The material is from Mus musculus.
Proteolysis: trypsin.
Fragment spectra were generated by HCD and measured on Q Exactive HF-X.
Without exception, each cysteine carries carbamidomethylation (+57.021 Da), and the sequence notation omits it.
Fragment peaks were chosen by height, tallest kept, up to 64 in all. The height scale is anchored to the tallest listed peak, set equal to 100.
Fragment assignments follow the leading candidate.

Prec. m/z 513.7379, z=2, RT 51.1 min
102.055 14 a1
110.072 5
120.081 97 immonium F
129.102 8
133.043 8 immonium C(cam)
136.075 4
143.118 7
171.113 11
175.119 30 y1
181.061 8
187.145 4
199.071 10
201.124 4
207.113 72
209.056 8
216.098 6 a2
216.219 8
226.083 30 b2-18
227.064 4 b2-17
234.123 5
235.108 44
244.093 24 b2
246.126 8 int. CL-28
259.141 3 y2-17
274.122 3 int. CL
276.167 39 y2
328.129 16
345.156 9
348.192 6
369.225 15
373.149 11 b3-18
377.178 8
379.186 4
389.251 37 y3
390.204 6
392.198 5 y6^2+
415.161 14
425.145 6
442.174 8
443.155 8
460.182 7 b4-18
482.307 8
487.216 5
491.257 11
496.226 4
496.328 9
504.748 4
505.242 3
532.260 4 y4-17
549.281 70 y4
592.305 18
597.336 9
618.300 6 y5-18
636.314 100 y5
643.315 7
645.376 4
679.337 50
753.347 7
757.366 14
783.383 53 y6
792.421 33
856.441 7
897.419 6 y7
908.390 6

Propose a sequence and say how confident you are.
* ENFSCLTR - very strong
Likely co-fragmented peptide: SFLSTTSAGR [z=2] - b2 at 235.108, b3 at 348.192, y5 at 491.257, y6 at 592.305, y7 at 679.337, y8 at 792.421